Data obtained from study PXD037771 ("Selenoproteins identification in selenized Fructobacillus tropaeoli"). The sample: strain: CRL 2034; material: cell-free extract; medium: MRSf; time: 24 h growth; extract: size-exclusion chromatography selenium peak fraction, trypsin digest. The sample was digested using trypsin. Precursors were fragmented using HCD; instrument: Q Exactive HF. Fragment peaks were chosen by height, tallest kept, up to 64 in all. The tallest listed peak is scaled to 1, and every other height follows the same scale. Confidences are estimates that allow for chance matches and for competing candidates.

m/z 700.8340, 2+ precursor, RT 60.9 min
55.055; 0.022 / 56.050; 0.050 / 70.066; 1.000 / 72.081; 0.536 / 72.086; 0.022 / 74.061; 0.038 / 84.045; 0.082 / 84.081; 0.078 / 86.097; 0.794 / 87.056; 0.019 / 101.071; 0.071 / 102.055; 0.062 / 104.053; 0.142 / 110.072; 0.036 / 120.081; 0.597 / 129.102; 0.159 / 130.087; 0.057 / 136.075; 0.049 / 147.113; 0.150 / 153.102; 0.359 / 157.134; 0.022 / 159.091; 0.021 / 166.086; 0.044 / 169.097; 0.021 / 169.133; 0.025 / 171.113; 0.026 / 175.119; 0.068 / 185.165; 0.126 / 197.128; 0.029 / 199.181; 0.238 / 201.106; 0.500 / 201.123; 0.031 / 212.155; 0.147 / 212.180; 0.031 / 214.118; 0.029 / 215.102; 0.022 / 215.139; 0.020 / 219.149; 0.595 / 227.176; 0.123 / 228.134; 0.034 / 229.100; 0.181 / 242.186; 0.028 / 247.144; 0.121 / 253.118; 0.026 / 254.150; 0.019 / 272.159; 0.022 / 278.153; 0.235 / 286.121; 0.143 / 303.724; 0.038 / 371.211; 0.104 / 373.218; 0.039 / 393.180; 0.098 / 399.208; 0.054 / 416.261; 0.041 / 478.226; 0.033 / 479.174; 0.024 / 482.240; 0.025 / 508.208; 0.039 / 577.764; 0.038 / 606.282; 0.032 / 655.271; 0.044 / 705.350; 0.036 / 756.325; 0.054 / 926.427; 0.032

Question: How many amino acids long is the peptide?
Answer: Residues: 12.

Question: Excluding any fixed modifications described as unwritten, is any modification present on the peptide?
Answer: Modifications to report: none.

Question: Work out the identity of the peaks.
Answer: 147.113 = y1; 278.153 = y2; 393.180 = y3; 508.208 = y4; 655.271 = y5; 756.325 = y6; 926.427 = y8; 577.764 = y10++; 247.144 = b2; 129.102 = y1-H2O; 130.087 = y1-NH3; 219.149 = a2; 169.133 = int(VP-CO); 171.113 = int(GL); 197.128 = int(VP); 201.106 = int(PM-CO); 215.139 = int(LT); 229.100 = int(PM); 254.150 = int(GLT-H2O); 272.159 = int(GLT); 286.121 = int(PMG); 399.208 = int(PMGL); 479.174 = int(TFDD); 70.066 = immonium P; 72.081 = immonium V; 74.061 = immonium T; 84.081 = immonium K-NH3; 86.097 = immonium L/I; 104.053 = immonium M; 120.081 = immonium F

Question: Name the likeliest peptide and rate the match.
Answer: FVPMGLTFDDMK [99%]

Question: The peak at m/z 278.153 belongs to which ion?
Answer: m/z 278.153 is assigned as y2, that is, the last 2 residues (MK), charge 1+.